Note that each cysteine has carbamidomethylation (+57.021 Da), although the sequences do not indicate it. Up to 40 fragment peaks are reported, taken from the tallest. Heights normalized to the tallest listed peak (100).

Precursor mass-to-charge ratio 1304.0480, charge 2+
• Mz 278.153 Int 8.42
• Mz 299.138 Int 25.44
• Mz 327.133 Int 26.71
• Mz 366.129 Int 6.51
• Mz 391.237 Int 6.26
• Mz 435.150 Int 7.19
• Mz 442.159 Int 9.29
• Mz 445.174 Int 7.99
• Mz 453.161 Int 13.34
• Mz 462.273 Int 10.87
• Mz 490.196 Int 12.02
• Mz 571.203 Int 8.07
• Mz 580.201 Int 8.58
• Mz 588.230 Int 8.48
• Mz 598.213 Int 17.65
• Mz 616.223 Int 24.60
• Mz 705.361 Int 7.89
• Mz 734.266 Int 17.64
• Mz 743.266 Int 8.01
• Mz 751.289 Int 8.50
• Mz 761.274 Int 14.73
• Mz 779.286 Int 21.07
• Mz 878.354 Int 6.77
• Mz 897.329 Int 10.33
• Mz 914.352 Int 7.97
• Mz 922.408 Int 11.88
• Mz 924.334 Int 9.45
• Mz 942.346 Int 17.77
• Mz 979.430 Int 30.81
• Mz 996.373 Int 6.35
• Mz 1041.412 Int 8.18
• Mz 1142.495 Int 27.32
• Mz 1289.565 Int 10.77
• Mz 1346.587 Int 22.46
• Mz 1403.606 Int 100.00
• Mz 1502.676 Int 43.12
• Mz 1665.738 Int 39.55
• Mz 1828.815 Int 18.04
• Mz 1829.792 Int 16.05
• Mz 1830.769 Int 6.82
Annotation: 278.153 y2+ | 299.138 a2+ | 327.133 b2+ | 366.129 int SDY | 391.237 y3+ | 442.159 int DYY | 453.161 int YSSD | 462.273 y4+ | 490.196 int YYY | 588.230 a5+ | 598.213 b5-H2O+ | 616.223 b5+ | 705.361 y6+ | 751.289 a6+ | 761.274 b6-H2O+ | 779.286 b6+ | 914.352 a7+ | 922.408 y8+ | 924.334 b7-H2O+ | 942.346 b7+ | 979.430 y9+ | 1142.495 y10+ | 1289.565 y11+ | 1346.587 y12+ | 1403.606 y13+ | 1502.676 y14+ | 1665.738 y15+ | 1828.815 y16+
Sequence: YYSSDYYYVGGFYGGCNEALMK
Reliability: firm
Modifications: only the fixed ones; Chemical formula: C120H159N25O37S2; Calculated monoisotopic mass: 2606.0770 Da; Precursor error: +1.7 ppm; Explained intensity: 83%; Cleavages seen: 15 of 21

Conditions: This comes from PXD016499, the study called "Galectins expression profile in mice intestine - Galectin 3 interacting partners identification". The sample material stems from Mus musculus. For digestion, trypsin was used. The method of fragmentation was HCD.